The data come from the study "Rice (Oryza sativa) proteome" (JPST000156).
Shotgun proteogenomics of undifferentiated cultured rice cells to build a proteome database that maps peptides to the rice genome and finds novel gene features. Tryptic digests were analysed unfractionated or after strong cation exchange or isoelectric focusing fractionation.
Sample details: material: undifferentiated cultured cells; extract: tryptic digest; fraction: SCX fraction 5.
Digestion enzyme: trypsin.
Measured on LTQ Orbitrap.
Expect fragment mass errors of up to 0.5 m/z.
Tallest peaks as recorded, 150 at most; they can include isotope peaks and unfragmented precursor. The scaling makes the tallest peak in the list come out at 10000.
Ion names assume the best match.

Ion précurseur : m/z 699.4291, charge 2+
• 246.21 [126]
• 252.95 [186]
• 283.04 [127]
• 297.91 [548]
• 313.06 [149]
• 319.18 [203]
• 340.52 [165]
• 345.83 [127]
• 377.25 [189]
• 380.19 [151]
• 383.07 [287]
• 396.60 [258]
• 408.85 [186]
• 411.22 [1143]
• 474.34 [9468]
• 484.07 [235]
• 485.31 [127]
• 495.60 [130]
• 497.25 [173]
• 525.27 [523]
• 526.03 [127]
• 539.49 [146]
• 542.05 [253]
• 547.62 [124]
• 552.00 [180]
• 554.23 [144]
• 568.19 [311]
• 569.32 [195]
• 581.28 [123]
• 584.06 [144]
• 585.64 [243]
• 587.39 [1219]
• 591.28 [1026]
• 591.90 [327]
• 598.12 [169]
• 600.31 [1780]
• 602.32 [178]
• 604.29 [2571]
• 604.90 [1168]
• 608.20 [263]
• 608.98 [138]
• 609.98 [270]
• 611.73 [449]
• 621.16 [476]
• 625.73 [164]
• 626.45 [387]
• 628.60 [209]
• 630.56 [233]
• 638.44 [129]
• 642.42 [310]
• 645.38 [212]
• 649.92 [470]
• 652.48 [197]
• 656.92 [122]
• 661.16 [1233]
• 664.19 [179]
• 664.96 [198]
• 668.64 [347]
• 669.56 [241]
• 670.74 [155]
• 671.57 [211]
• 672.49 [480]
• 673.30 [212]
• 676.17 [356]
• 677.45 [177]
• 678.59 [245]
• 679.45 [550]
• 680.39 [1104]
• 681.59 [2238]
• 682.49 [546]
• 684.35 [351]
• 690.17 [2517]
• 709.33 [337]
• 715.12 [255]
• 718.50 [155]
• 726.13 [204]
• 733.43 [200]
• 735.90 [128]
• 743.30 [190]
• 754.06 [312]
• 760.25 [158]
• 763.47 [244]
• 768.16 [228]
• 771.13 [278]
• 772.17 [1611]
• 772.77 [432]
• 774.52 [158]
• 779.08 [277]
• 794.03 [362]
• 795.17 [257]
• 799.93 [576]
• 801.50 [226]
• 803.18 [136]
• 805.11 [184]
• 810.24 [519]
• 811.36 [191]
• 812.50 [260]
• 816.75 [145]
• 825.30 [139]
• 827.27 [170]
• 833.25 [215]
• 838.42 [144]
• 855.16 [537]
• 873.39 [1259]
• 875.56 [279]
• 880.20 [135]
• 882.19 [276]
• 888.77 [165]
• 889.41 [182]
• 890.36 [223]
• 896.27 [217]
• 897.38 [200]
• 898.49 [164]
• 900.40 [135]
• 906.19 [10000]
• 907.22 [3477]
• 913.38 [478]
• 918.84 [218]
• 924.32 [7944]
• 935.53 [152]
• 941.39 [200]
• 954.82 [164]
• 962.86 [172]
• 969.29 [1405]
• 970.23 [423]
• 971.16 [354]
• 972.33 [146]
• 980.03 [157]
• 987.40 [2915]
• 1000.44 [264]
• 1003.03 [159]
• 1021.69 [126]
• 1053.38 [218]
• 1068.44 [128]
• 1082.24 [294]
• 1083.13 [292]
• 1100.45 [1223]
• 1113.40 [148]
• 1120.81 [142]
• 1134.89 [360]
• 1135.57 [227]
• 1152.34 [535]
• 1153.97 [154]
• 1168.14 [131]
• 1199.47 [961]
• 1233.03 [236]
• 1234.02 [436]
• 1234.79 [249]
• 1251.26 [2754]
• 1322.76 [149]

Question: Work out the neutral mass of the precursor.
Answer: Using (m/z − 1.00728) × 2, the mass is 1396.844 Da.

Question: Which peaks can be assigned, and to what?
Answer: y4 = 474.34 | y5 = 587.39 | y7 = 772.17 | y8 = 873.39 | y9 = 987.40 | y10 = 1100.45 | y11 = 1199.47 | y11^2 = 600.31 | b3 = 297.91 | b4 = 411.22 | b5 = 525.27 | b9 = 924.32 | y9-H2O = 969.29 | y11-H2O^2 = 591.28 | b6-H2O = 608.20 | b7-NH3 = 680.39 | b9-H2O = 906.19 | a4 = 383.07 | prec-H2O^2 = 690.17 | b9-H2O+i = 907.22 | y9-H2O+i = 970.23

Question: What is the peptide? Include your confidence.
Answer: VVVLNTANLPMVK - very strong, 99%

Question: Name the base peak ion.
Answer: The peak at m/z 906.19 belongs to b9-H2O, i.e. the first 9 residues (VVVLNTANL), charge 1+ after loss of water.

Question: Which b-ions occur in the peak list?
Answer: b3, b4, b5 and b9.

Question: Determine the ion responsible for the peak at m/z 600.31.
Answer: The peak at m/z 600.31 belongs to y11^2, i.e. the last 11 residues (VLNTANLPMVK), charge 2+.

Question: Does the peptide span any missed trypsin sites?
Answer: Count: 0.